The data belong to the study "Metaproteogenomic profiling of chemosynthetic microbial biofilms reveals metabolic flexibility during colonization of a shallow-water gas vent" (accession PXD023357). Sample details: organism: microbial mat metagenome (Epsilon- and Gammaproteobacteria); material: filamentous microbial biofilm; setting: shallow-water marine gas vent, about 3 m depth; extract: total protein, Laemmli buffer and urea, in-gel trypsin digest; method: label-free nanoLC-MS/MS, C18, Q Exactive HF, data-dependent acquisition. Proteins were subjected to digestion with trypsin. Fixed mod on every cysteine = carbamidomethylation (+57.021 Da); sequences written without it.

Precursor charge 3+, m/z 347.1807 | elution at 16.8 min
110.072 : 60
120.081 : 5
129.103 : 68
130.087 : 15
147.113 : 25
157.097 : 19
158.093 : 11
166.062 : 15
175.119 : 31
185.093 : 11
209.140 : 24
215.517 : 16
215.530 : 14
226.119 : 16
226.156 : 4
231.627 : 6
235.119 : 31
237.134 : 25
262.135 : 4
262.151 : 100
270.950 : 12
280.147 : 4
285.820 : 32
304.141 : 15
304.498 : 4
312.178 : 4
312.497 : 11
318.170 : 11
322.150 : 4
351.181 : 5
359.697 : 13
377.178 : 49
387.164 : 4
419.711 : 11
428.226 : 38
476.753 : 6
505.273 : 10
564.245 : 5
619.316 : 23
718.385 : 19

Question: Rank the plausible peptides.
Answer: SPHVNKDSR
Posterior probability: 0.99

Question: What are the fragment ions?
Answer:
110.072  H immonium
157.097  a2
158.093  y1-NH3
175.119  y1
185.093  b2
209.140  int. HV-CO
235.119  int. PH
237.134  int. HV
262.151  y2
285.820  y7+++
304.141  b3-H2O
318.170  y8+++
322.150  b3
351.181  y6-NH3++
359.697  y6++
377.178  y3
419.711  y7-NH3++
428.226  y7++
476.753  y8++
505.273  y4
619.316  y5
718.385  y6